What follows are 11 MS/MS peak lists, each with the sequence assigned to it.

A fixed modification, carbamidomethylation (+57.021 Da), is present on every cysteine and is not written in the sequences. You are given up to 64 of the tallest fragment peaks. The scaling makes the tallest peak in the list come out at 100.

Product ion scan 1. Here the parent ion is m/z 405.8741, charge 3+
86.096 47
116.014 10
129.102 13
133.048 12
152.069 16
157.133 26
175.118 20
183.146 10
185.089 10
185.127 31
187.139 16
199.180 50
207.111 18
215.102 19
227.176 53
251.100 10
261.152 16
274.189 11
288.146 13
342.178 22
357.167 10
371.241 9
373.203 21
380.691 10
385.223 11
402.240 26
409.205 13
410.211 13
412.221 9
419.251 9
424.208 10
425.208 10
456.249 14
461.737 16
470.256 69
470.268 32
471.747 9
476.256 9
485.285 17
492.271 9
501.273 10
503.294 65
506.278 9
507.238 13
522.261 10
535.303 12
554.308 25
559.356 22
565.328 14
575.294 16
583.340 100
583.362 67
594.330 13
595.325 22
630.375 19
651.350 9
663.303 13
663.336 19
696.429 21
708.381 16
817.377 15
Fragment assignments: immonium L/I (86.096) | a2+ (157.133) | y1+ (175.118) | b2+ (185.127) | y2+ (274.189) | y6++ (380.691) | y3-NH3+ (385.223) | y3+ (402.240) | y7++ (409.205) | b5+ (456.249) | y4-H2O+ (485.285) | y4+ (503.294) | y9-H2O++ (507.238) | y5+ (663.336)
Top hit: ALVDGPCTQVR (confidence 0.99)
Matched intensity: 26%
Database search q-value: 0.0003

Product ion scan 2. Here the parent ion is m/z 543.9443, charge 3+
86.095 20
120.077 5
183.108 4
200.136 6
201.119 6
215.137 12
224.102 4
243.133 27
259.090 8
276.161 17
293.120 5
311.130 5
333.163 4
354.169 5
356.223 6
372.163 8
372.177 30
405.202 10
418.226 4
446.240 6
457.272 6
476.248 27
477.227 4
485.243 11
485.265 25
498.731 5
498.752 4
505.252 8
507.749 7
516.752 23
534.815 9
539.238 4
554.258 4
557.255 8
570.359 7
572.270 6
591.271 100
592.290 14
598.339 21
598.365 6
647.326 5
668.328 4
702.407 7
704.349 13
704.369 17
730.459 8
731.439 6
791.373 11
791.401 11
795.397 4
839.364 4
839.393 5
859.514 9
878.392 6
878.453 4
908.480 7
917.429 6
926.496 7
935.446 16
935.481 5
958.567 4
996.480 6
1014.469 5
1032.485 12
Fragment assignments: immonium L/I (86.095) | a2+ (215.137) | b2+ (243.133) | internal-EE (259.090) | b3-H2O+ (354.169) | b3+ (372.177) | y3+ (405.202) | y4+ (476.248) | b4+ (485.265) | y10-H2O++ (507.749) | y10++ (516.752) | internal-PGSSID (557.255) | y5+ (591.271) | b5+ (598.339) | y6+ (704.349) | y7+ (791.401) | b9-H2O+ (908.480) | y9-H2O+ (917.429) | b9+ (926.496) | y9+ (935.446) | y10-H2O+ (1014.469) | y10+ (1032.485)
Top hit: IEELLPGSSIDAETR (confidence 0.99)
Matched intensity: 59%
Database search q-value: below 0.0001

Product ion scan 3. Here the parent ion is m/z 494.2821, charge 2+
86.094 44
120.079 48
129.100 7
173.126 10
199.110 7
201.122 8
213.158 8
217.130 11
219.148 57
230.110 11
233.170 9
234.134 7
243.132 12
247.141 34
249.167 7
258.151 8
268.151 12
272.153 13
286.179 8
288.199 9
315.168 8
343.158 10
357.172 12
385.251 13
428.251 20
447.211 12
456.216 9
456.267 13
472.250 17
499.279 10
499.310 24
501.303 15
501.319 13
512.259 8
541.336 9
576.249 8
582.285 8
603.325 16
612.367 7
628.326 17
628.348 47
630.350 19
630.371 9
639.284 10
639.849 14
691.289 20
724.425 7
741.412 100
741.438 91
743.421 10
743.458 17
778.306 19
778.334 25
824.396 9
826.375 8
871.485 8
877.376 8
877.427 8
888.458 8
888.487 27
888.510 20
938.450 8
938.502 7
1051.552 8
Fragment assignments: immonium L/I (86.094) | immonium F (120.079) | a2+ (219.148) | b2+ (247.141) | y2+ (288.199) | internal-DLGA (357.172) | y3+ (385.251) | y7+ (741.412)
Top hit: FVDLGAPLR (confidence 0.85)
Matched intensity: 29%
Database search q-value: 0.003

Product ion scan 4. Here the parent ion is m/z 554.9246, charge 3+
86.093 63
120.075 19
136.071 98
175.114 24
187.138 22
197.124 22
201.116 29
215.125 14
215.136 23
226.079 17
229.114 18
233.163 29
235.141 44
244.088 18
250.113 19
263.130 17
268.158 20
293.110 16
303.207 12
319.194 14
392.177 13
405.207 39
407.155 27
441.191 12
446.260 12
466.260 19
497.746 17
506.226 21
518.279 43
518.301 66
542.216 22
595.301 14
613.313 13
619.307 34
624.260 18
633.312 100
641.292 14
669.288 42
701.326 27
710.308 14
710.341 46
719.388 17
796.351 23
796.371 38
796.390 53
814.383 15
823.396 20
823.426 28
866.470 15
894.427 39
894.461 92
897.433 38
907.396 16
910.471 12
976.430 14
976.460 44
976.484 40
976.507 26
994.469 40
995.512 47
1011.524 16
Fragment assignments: a2+ (235.141) | b3+ (392.177) | y3+ (405.207) | internal-YEN (407.155) | y8++ (497.746) | b4+ (506.226) | y4+ (518.301) | y5+ (633.312) | a5+ (641.292) | b5+ (669.288) | y6+ (796.390) | y7+ (897.433) | y8-H2O+ (976.484) | y8+ (994.469)
Top hit: VYENYPTYDLTER (confidence 0.99)
Matched intensity: 31%
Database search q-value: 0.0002

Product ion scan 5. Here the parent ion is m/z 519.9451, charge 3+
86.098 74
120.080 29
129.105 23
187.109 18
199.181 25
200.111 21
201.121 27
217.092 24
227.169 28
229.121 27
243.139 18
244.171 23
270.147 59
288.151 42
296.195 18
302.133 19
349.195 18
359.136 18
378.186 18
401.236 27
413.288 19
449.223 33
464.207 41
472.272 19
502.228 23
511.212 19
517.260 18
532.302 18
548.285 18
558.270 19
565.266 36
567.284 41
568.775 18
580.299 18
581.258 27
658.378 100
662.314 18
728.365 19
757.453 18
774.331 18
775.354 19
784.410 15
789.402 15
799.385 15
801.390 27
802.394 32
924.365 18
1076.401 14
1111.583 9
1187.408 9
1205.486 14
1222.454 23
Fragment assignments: immonium L/I (86.098) | b2+ (187.109) | y4+ (472.272) | y6+ (658.378) | y7+ (757.453) | b8+ (801.390)
Top hit: VSLLDGTDVSVDLPK (confidence 0.90)
Matched intensity: 20%
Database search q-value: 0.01

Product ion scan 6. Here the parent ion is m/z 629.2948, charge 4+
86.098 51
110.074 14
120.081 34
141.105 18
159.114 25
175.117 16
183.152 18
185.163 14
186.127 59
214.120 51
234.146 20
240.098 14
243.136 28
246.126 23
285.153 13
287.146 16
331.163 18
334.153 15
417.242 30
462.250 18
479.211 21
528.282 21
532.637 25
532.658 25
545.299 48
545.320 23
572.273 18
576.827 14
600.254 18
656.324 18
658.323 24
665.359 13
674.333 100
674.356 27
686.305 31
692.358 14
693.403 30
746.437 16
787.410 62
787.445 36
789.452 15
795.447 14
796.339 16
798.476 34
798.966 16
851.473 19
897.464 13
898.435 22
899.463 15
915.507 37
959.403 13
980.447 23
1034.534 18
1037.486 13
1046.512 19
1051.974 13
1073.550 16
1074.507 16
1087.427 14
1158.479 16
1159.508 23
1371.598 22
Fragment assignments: immonium L/I (86.098) | immonium F (120.081) | y1+ (175.117) | a2+ (186.127) | b2+ (214.120) | b3+ (285.153) | y3+ (417.242) | y4-NH3+ (528.282) | y4+ (545.299) | y5-H2O+ (656.324) | y5+ (674.356) | b12++ (686.305) | y6+ (787.410) | y7-H2O+ (897.464) | y8+ (1046.512) | b12+ (1371.598)
Top hit: NVAQYNANHPDFPMQIEQLER (confidence 0.99)
Matched intensity: 35%
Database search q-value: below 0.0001

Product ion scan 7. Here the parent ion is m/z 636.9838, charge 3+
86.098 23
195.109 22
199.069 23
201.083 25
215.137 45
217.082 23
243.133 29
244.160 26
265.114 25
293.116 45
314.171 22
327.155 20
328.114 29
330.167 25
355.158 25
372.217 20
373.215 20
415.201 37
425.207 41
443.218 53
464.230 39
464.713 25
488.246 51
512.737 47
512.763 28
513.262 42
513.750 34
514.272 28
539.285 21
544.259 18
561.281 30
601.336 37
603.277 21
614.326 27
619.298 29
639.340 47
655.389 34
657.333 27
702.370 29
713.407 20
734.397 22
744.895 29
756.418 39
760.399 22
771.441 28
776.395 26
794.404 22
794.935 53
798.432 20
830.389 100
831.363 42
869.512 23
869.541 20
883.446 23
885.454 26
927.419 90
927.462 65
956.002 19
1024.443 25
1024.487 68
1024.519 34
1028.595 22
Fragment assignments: immonium L/I (86.098) | a2+ (215.137) | b2+ (243.133) | b3+ (314.171) | internal-TLD (330.167) | y4+ (372.217) | b4-H2O+ (425.207) | b4+ (443.218) | y9++ (464.230) | y10++ (512.737) | y6+ (619.298) | b6-H2O+ (639.340) | b6+ (657.333) | y8+ (830.389) | b8+ (885.454) | y9+ (927.419) | y10+ (1024.487)
Top hit: ELAEITLDPPPNCSAGPK (confidence 0.99)
Matched intensity: 36%
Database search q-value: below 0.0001

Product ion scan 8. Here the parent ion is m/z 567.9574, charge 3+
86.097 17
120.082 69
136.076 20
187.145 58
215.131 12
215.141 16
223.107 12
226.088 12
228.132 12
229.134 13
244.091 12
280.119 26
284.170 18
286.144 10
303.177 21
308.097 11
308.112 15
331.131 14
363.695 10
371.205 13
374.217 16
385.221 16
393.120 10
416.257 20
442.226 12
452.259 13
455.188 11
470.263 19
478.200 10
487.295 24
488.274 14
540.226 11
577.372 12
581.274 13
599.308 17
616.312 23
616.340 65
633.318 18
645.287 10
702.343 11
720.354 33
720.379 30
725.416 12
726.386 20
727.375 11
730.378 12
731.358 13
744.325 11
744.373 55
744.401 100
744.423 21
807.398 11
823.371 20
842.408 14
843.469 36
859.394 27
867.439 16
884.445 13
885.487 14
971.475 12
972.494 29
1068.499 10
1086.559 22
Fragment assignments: immonium L/I (86.097) | a2+ (187.145) | b2+ (215.141) | internal-NE (244.091) | y2+ (303.177) | y6-H2O++ (363.695) | y3+ (416.257) | b5-H2O+ (470.263) | y4+ (487.295) | b5+ (488.274) | b6-NH3+ (599.308) | b6+ (616.340) | y6-H2O+ (726.386) | y6-NH3+ (727.375) | b7+ (730.378) | y13++ (744.373) | y6+ (744.401) | y7+ (843.469) | y8+ (972.494) | b10+ (1086.559)
Top hit: TLSSVQNEVQEALQR (confidence 0.99)
Matched intensity: 45%
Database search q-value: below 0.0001

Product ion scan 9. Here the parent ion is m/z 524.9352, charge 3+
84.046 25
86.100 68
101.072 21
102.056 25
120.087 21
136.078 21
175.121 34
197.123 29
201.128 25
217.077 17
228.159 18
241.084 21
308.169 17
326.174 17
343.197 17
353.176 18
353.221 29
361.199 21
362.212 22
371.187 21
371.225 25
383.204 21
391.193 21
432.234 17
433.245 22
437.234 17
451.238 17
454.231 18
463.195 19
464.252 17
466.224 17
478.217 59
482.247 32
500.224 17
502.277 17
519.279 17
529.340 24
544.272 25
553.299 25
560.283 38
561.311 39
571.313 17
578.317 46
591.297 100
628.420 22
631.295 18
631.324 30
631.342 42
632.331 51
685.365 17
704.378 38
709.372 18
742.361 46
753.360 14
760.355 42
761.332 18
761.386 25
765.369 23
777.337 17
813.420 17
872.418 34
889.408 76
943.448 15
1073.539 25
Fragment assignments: immonium E-H2O (84.046) | immonium Q (101.072) | a1+ (102.056) | y1+ (175.121) | y2+ (361.199) | internal-ALSV (371.225) | y3+ (432.234) | b6-H2O+ (553.299) | y4+ (560.283) | b6+ (571.313) | y5+ (631.324) | y6-H2O+ (742.361) | b8+ (813.420) | y7+ (889.408) | y9+ (1073.539)
Top hit: EALSVALEEAQAWR (confidence 0.99)
Matched intensity: 25%
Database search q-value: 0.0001

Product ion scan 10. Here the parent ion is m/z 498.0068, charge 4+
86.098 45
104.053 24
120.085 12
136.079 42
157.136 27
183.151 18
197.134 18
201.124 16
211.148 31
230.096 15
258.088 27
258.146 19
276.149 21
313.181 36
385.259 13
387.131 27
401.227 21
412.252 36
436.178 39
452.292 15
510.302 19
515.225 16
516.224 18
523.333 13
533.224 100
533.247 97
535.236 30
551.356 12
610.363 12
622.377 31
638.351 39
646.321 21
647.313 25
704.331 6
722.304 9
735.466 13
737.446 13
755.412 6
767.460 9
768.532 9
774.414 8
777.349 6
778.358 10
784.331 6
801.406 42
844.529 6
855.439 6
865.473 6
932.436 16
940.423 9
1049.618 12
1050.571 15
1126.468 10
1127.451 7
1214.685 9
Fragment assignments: immonium L/I (86.098) | immonium M (104.053) | immonium Y (136.079) | a2+ (157.136) | internal-PC (258.088) | y2-H2O+ (258.146) | y2+ (276.149) | b4+ (313.181) | internal-PCE (387.131) | b5+ (412.252) | y3+ (436.178) | y4-H2O+ (515.225) | y4+ (533.247) | y8++ (535.236) | b7+ (622.377) | y5+ (646.321) | b8+ (735.466) | y6+ (777.349) | y7+ (940.423) | b11+ (1049.618) | y9+ (1126.468)
Top hit: AIGAVPLIQGEYMIPCEK (confidence 0.99)
Matched intensity: 50%
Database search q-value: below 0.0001

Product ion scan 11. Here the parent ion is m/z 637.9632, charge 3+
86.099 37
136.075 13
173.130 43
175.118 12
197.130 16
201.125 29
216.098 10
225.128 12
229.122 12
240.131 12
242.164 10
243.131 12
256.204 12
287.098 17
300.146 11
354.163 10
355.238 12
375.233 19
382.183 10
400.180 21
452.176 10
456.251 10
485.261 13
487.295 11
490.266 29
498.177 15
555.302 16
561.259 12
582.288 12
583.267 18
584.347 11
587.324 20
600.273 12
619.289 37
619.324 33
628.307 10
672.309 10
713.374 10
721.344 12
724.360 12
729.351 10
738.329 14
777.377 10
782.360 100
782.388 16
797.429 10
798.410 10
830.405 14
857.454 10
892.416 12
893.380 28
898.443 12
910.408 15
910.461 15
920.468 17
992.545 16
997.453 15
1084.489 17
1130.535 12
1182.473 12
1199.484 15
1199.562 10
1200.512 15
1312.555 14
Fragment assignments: immonium L/I (86.099) | immonium Y (136.075) | a2+ (173.130) | y1+ (175.118) | b2+ (201.125) | internal-DGN (287.098) | y3+ (375.233) | internal-LDGN (400.180) | y4+ (490.266) | b6-H2O+ (582.288) | b6-NH3+ (583.267) | y10++ (600.273) | b7+ (713.374) | y6+ (782.360) | y7-H2O+ (892.416) | y8+ (997.453) | y9+ (1084.489) | b11+ (1130.535) | y10-NH3+ (1182.473)
Top hit: SLLDGNIDSSQYEDSLR (confidence 0.99)
Matched intensity: 41%
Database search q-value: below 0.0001

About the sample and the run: Sampled organism(s): Homo sapiens. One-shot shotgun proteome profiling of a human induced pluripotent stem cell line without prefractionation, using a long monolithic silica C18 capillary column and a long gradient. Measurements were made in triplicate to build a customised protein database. Enzyme used for proteolysis: trypsin. Spectrometer: TripleTOF 5600.